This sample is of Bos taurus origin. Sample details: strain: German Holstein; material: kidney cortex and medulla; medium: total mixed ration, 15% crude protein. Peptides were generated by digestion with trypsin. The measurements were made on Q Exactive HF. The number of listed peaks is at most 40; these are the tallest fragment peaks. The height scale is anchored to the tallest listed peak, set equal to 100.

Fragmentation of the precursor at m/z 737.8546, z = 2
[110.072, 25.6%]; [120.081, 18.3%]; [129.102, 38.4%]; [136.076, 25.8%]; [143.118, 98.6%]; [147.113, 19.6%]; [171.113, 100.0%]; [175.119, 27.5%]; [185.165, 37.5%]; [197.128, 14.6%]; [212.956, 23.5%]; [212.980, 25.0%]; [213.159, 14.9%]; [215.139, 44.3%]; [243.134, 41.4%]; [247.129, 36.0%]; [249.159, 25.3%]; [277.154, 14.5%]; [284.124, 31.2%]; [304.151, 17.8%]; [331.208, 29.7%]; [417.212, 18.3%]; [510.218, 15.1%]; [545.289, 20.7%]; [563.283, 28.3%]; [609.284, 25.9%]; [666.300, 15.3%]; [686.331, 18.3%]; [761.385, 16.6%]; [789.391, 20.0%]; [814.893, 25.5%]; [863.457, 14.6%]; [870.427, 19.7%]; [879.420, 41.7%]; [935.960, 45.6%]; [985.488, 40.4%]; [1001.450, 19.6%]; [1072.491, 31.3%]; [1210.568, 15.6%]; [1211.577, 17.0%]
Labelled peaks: 247.129 [y2], 304.151 [y3], 686.331 [y7], 277.154 [b2], 563.283 [b5], 789.391 [b7], 1001.450 [b9], 1072.491 [b10], 417.212 [b4-H2O], 1210.568 [b12-H2O], 1211.577 [b12-NH3], 249.159 [a2], 761.385 [a7], 284.124 [internal-PDA], 510.218 [internal-PEPDA], 609.284 [internal-PEPDAV], 136.076 [Y immonium]
Proposed peptides:
1. YLGTQPEPDAVGLD (very high)
Mods: none
Molecular formula: C65H99N15O24
Mass error: -2.8 ppm
Intensity explained: 32%
Bond coverage: 7 of 13
Species: Bos taurus